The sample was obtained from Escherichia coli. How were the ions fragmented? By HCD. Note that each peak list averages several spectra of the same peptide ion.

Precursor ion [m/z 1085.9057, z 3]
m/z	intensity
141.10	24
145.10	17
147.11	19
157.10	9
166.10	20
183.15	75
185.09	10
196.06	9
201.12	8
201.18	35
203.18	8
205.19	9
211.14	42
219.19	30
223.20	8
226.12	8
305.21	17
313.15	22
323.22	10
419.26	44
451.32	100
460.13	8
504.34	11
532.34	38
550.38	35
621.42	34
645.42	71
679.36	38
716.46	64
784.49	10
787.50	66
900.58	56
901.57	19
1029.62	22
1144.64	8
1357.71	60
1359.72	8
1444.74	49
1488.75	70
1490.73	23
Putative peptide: [+304.2054]-NLIAALEDNDDPIISPAGSC[+57.0215]TYAVK[+304.2054]
Confidence in the match: 0.99
Mods: an iTRAQ 8-plex tag on the N-terminus, carbamidomethylation on C20 and an iTRAQ 8-plex tag on K25; Elemental formula: C128[13C]14H231N35[15N]2O47S; Matched intensity: 82%; Cleavages seen: 15 of 24; Order taken from the database: N9-D11, P12-I14, P16-T21
Marked peaks: y(1) +K[+304.2054] 451.32; y(2) +V 550.38; y(3) +A 621.42; y(4) +Y 784.49; y(10) 1357.71; y(10)(2+) 679.36; y(11) +S 1444.74; b(1) +[+304.2054]-N 419.26; b(2) +L 532.34; b(3) +I 645.42; b(4) +A 716.46; b(5) +A 787.50; b(6) +L 900.58; b(7) +E 1029.62; b(8) +D 1144.64; b(11) +NDD 1488.75; a(2) 504.34; int. SP-CO 157.10; int. PI-CO 183.15; int. SP 185.09; int. IS 201.12; int. PI 211.14; int. PAG 226.12; int. SPAG 313.15; int. DNDD 460.13; intact tag 305.21; b(6) iso1 901.57